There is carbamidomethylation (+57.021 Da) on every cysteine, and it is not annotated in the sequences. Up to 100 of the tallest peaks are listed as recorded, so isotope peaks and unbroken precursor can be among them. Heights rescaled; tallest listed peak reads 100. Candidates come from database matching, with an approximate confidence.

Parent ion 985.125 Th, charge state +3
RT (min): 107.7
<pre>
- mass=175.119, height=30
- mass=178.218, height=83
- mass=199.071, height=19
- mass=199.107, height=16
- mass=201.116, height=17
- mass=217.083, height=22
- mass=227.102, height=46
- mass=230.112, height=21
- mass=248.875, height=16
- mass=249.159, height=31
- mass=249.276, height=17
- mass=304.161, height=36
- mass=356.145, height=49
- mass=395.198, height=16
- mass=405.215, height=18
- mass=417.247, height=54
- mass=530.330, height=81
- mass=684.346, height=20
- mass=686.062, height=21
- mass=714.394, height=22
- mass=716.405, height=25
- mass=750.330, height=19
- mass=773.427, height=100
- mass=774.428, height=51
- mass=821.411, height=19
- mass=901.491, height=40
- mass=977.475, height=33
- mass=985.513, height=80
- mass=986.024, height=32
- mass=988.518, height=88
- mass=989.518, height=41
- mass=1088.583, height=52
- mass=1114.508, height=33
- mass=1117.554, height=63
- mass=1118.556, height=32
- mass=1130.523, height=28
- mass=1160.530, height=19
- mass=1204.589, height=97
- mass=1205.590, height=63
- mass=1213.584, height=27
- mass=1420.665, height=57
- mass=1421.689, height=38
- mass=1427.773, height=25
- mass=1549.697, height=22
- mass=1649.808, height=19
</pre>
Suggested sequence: YLQTSLDGVSNPEESESESQGWLLER - 0.99
Modified residues: none
Calculated monoisotopic mass: 2952.3625 Da
Matched intensity: 66%
Cleavages seen: 15 of 25
Protein: Peripherin-2 (PRPH2, P23942)
Protein's organism: Homo sapiens
Observed mass: 2952.353 Da
Matched peaks: y1 (175.119), y2 (304.161), y3 (417.247), y4 (530.330), y5 (716.405), y6 (773.427), y7 (901.491), y8 (988.518), y9 (1117.554), y10 (1204.589), y12 (1420.665), y13 (1549.697), b3 (405.215), b7 (821.411), b9 (977.475), a2 (249.159), internal-ES-18 (199.071), internal-PE-28 (199.107), internal-ES (217.083), internal-PE (227.102), internal-QT (230.112), internal-PEE (356.145), y6 isotope (774.428), y8 isotope (989.518), y9 isotope (1118.556), y10 isotope (1205.590)

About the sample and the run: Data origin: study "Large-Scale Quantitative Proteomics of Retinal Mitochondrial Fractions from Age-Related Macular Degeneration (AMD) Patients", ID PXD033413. The biological material was derived from Homo sapiens. The sample was digested using trypsin. The instrument in this experiment was Orbitrap Fusion Lumos.